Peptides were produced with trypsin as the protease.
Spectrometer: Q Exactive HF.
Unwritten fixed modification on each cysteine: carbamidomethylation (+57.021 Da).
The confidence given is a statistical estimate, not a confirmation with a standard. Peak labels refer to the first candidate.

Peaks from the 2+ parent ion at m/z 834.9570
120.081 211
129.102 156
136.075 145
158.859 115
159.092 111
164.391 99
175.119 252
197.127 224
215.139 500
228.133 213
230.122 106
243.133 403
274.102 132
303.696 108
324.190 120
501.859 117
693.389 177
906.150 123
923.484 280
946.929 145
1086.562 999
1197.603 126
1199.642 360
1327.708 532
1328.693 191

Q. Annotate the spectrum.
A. 175.119 y_1, 693.389 y_5, 1086.562 y_8, 1199.642 y_9, 1327.708 y_10, 243.133 b_2, 324.190 b_3-H2O, 215.139 a_2, 228.133 int. VQ, 136.075 imm Y

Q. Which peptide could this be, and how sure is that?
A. ELVQIYMVYLLER
Certainty: 99%

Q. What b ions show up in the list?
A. b2.